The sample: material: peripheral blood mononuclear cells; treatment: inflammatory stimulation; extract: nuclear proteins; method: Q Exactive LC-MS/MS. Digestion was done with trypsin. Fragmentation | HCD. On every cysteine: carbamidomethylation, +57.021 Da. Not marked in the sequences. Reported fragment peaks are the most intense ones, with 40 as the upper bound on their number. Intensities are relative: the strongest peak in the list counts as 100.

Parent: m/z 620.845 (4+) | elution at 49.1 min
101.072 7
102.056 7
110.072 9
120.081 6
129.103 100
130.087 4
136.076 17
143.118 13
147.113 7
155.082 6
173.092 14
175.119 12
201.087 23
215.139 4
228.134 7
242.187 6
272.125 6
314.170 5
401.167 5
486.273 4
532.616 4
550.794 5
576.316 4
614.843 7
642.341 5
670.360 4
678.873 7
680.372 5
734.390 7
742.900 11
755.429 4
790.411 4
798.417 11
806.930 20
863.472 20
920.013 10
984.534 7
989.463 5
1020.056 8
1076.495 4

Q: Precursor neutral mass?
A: 2479.351 Da [(m/z − 1.00728) × 4].

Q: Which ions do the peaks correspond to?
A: 101.07 (immonium Q), 102.06 (immonium E), 175.12 (y1), 242.19 (b2), 272.13 (internal AEA), 314.17 (internal AEL), 401.17 (internal AEAE), 486.27 (y8^2), 550.79 (y9^2), 614.84 (y10^2), 642.34 (b6), 670.36 (y11-17^2), 678.87 (y11^2), 680.37 (y17^3), 734.39 (y12-17^2), 742.90 (y12^2), 755.43 (b7), 798.42 (y13-17^2), 806.93 (y13^2), 863.47 (y14^2), 920.01 (y15^2), 984.53 (y16^2), 1020.06 (y17^2)

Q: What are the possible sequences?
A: LKAEAELLQQQKELAQEQARR
Match probability: 99%

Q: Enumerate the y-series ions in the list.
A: y1, y8, y9, y10, y11, y12, y13, y14, y15, y16 and y17.

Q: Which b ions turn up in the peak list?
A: b2, b6 and b7.

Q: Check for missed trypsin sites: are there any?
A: Uncut after K2, K12 and R20; total 3.

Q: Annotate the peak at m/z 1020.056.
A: What appears at m/z 1020.056 is y17^2, namely the last 17 residues (AELLQQQKELAQEQARR), charge 2+.